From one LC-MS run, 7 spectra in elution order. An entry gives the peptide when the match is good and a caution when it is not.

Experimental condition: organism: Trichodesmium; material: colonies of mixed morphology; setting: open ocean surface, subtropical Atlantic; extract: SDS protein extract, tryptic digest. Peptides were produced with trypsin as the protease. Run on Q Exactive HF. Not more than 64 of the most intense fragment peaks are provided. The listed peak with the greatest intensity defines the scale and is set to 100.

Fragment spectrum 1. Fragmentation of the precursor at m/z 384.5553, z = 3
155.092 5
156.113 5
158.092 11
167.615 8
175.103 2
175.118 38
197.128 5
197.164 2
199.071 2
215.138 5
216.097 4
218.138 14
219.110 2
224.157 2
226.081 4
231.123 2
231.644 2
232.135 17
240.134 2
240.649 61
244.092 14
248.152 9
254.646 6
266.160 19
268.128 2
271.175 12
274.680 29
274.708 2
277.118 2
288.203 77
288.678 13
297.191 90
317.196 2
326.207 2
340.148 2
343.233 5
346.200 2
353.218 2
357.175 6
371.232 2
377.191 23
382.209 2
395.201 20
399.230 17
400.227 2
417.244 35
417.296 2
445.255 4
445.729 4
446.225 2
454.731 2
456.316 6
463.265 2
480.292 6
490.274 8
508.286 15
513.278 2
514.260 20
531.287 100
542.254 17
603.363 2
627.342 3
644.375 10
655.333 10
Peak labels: -
Ranking: unassigned

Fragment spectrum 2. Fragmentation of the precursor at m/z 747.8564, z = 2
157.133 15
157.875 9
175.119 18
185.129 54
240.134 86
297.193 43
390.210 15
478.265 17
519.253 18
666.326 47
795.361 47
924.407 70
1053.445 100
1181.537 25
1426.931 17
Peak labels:
a2: 157.133
y1: 175.119
b2: 185.129
y4: 519.253
y5: 666.326
y6: 795.361
y7: 924.407
y8: 1053.445
y9: 1181.537
Ranking:
* IAEKEEEFQS[Formyl]TR (confidence 50%)
* IAEKEEEFQST[Formyl]R (confidence 40%)

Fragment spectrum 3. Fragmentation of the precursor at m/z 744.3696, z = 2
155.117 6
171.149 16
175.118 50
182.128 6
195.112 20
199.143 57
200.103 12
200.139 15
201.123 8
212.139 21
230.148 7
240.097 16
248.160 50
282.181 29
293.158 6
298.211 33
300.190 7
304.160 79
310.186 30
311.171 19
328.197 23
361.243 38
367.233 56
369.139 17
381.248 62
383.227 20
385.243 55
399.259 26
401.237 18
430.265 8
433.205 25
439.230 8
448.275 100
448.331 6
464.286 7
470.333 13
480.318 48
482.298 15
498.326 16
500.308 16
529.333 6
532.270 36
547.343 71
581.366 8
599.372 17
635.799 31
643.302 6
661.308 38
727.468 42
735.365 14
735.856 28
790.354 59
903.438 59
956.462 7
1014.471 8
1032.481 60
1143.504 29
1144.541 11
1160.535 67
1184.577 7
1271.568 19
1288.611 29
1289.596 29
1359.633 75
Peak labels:
y1: 175.118
b2-H2O: 182.128
b2: 200.139
b3-H2O: 310.186
b3-NH3: 311.171
b3: 328.197
b4-NH3: 439.230
y4: 532.270
y10-H2O 2+: 635.799
y5-H2O: 643.302
y5: 661.308
precursor-H2O 2+: 735.365
precursor-NH3 2+: 735.856
y6: 790.354
y7: 903.438
b8: 956.462
y8-H2O: 1014.471
y8: 1032.481
y9-NH3: 1143.504
y9: 1160.535
y10-NH3: 1271.568
y11: 1359.633
Ranking:
* KAQQELEEAE[Methyl]E[Methyl]R (confidence 55%)
* KAQQELEE[Methyl]AE[Methyl]ER (confidence 30%)
* something else (confidence 15%)

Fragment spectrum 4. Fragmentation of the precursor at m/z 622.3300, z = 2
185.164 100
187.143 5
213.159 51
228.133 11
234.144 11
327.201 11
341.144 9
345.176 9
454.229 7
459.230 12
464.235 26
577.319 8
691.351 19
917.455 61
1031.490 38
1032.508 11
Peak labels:
a2: 185.164
b2: 213.159
int. IN: 228.133
y2: 234.144
b3: 327.201
int. NPE: 341.144
int. INPE: 454.229
y8 2+: 459.230
y4: 464.235
y5: 577.319
y6: 691.351
y8: 917.455
y9: 1031.490
Ranking:
* VINPENLSE[Methyl]SK (confidence 85%)
* something else (confidence 15%)

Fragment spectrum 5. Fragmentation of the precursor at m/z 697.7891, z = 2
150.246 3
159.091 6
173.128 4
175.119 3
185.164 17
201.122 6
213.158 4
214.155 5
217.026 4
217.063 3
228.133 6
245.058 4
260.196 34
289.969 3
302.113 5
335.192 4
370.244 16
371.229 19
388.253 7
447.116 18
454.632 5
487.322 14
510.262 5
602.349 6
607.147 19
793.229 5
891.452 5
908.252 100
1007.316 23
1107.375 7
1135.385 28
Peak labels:
imm W: 159.091
a2: 217.063
int. VQ: 228.133
b2: 245.058
y2: 260.196
int. WD: 302.113
y3-H2O: 370.244
y3-NH3: 371.229
y3: 388.253
b4: 447.116
y4: 487.322
y5: 602.349
b5: 607.147
b6: 793.229
b7: 908.252
b8: 1007.316
a9: 1107.375
b9: 1135.385
Ranking:
* M[Oxidation]D[Dehydrated]SDC[Carbamidomethyl]WDVQLK (confidence 65%)
* M[Oxidation]DSD[Dehydrated]C[Carbamidomethyl]WDVQLK (confidence 10%)
* M[Oxidation]DS[Dehydrated]DC[Carbamidomethyl]WDVQLK (confidence 10%)

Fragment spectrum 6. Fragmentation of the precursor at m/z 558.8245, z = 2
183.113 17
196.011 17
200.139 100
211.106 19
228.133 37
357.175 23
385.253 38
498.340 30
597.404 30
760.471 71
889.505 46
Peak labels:
a2: 200.139
b2-NH3: 211.106
b2: 228.133
b3: 357.175
y3: 385.253
y4: 498.340
y5: 597.404
y6: 760.471
y7: 889.505
Ranking:
* NLEYVLPIR (confidence 99%)

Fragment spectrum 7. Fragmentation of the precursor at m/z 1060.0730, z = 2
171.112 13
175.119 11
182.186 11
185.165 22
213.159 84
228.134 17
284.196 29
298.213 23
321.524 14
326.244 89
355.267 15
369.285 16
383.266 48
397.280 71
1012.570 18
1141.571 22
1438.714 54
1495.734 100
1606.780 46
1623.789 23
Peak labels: -
Ranking: unknown